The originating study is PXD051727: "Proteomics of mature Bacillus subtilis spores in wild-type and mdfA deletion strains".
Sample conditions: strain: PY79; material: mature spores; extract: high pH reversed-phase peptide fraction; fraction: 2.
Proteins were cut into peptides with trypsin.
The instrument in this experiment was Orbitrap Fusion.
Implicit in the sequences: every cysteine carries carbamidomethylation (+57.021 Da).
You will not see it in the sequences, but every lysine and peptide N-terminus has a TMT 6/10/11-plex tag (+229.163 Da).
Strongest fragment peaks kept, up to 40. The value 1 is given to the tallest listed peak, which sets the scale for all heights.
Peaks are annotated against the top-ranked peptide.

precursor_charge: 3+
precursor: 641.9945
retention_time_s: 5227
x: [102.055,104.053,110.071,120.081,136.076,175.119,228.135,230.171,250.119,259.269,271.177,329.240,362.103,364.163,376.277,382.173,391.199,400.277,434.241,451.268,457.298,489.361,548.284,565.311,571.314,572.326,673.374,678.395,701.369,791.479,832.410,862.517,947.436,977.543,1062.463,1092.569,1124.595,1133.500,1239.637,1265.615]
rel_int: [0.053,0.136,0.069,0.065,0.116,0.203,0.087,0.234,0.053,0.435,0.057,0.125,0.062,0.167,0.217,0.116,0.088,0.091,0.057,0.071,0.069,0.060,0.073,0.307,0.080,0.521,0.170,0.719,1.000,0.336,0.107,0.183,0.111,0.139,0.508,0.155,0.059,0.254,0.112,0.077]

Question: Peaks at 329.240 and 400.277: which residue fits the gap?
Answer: The difference is 71.037, which corresponds to alanine (A), residue mass 71.037.

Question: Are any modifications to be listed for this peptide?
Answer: Negative.

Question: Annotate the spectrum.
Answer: immonium E (102.055), immonium M (104.053), immonium Y (136.076), y1 (175.119), internal IN (228.135), cleaved tag (230.171), y2-NH3 (271.177), b1 (329.240), internal MDD (362.103), internal INY (391.199), b2 (400.277), y3-NH3 (434.241), y3 (451.268), b3 (457.298), y4-NH3 (548.284), y4 (565.311), b4 (572.326), a5 (673.374), y5 (678.395), b5 (701.369), y6 (791.479), b6 (832.410), y7 (862.517), b7 (947.436), y8 (977.543), b8 (1062.463), y9 (1092.569), b9 (1133.500)

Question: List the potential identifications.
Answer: VAGDEMDDAIINYIR
Est. probability: 99%

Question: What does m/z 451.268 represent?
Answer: The peak at m/z 451.268 comes from y3, that is, the last 3 residues (YIR), charge 1+.

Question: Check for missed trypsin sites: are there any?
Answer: Zero missed sites.

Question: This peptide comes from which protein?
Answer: Cell shape-determining protein MreB (mreB, Q01465), residues 182 to 196.